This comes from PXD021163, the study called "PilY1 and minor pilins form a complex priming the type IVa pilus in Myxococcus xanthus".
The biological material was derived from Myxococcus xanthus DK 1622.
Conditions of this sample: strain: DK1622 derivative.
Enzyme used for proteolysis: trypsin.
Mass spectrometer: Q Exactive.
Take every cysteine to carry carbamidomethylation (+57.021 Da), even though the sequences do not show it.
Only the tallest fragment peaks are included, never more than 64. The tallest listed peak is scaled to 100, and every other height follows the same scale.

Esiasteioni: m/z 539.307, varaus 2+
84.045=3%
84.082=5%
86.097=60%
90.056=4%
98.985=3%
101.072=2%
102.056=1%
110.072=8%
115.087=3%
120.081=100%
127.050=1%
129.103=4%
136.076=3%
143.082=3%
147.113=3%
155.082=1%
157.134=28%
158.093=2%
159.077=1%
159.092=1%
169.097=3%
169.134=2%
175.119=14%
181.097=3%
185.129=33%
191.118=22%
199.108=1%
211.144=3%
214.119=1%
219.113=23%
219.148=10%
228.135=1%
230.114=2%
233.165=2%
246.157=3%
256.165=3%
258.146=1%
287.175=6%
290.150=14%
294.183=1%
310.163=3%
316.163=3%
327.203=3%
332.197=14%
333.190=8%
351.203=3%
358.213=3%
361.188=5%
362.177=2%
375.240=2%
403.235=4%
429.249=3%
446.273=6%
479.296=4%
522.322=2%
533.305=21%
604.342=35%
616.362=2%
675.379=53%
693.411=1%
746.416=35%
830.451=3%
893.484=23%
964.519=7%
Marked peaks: 86.097 Imm-L/I | 115.087 int(AA-CO) | 120.081 Imm-F | 143.082 int(AA) | 157.134 a2 | 158.093 y1-NH3 | 159.077 int(AS) | 175.119 y1 | 185.129 b2 | 191.118 int(AF-CO) | 214.119 int(AAA) | 219.113 int(AF) | 230.114 int(AAS) | 246.157 y2 | 290.150 int(AFA) | 316.163 y3-NH3 | 332.197 b3 | 333.190 y3 | 361.188 int(AFAA) | 375.240 a4 | 403.235 b4 | 429.249 y4-NH3 | 446.273 y4 | 533.305 y5 | 604.342 y6 | 675.379 y7 | 746.416 y8 | 893.484 y9 | 964.519 y10
Proposed sequence: LAFAAASLSAR
Confidence: 0.99
Also possible: -
Modified residues: none
Formula: C48H80N14O14
Calculated monoisotopic mass: 1076.5978 Da
Explained intensity: 84%
Backbone bonds with an ion: 10 of 10
Source protein: Bacterial Ig-like domain (Group 1)/fibronectin type III domain protein (MXAN_5837, Q1D049)
Taxon: Myxococcus xanthus
Observed mass: 1076.599 Da